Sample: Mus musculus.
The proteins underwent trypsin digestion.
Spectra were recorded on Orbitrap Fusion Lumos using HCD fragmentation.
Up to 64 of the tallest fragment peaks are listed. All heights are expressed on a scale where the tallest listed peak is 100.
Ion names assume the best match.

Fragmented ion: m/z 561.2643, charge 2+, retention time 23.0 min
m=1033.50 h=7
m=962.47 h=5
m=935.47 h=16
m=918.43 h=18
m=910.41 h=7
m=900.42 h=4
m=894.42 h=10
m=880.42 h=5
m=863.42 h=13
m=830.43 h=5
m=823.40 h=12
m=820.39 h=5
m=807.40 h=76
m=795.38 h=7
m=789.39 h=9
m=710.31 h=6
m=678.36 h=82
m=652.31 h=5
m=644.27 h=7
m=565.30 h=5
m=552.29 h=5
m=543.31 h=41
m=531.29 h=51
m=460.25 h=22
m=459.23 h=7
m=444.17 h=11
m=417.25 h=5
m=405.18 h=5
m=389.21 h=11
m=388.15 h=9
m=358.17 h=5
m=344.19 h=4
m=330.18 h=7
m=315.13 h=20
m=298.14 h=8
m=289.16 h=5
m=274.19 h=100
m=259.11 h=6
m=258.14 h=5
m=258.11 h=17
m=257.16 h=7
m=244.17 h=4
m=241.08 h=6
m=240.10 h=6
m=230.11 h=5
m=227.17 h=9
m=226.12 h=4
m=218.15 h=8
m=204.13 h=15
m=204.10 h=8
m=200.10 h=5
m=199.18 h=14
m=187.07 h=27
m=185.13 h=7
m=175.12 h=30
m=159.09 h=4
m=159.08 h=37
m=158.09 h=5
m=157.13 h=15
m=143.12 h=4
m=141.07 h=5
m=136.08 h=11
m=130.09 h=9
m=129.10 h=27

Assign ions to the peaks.
175.12 y1+; 274.19 y2+; 389.21 y3+; 460.25 y4+; 531.29 y5+; 678.36 y6+; 807.40 y7+; 935.47 y8+; 187.07 b2+; 315.13 b3+; 444.17 b4+; 158.09 y1-NH3+; 257.16 y2-NH3+; 789.39 y7-H2O+; 918.43 y8-NH3+; 459.23 y8-H2O++; 644.27 b6-H2O+; 159.08 a2+; 200.10 int(AQ); 230.11 int(QE-CO); 240.10 int(QE-H2O); 258.11 int(QE); 405.18 int(QEF)

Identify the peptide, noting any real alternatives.
DAQEFAADVR [0.99]

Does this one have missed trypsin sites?
None.

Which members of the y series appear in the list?
y1, y2, y3, y4, y5, y6, y7 and y8.

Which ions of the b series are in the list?
b2, b3 and b4.

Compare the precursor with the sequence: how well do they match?
The m/z calculates to 561.2647, so the error is -0.8 ppm.